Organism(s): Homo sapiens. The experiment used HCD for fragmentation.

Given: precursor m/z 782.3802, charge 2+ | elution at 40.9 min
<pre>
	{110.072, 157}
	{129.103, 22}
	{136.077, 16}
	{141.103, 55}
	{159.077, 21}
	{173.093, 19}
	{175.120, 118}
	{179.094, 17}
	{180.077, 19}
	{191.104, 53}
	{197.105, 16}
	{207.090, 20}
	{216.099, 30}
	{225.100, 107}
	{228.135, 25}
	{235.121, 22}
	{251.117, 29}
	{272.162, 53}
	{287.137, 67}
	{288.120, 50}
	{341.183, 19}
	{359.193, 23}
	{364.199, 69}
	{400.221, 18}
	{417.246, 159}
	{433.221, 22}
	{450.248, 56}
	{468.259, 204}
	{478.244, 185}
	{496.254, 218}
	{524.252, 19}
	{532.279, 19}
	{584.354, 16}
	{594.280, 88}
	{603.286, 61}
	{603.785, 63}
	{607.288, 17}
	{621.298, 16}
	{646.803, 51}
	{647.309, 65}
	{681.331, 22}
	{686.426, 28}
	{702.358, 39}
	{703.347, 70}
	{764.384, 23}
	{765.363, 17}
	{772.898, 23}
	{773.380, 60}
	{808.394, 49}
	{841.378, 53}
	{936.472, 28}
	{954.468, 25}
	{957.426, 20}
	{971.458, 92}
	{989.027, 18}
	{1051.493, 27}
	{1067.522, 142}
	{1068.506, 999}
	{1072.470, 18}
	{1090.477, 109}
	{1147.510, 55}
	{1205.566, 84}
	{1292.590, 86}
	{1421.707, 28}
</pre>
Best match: SALSHPYFQ(+0.98)DLER - 0.99
Modifications: deamidation on Q9
Chemical formula: C70H102N18O23
Matched intensity: 74%
Bonds covered: 9 of 12
Protein match: Cyclin-dependent kinase 6 (CDK6, Q00534)
Location: 293-305
Neutral mass: 1562.746 Da
Stretches of unproven order: S1-A2, F8-Q9, L11-E12
Annotated peaks: 175.120: y1, 417.246: y3, 532.279: y4, 808.394: y6, 971.458: y7, 1068.506: y8, 1205.566: y9, 603.286: y9++, 1292.590: y10, 646.803: y10++, 703.347: y11++, 159.077: b2, 272.162: b3, 359.193: b4, 496.254: b5, 1147.510: b10, 287.137: y2-NH3, 400.221: y3-NH3, 594.280: y9-H2O++, 341.183: b4-H2O, 478.244: b5-H2O, 468.259: a5, 773.380: precursor-H2O++, 197.105: internal-SH-CO, 207.090: internal-SH-H2O, 225.100: internal-SH, 235.121: internal-HP, 110.072: imm. H, 136.077: imm. Y, 603.785: y9++ isotope, 647.309: y10++ isotope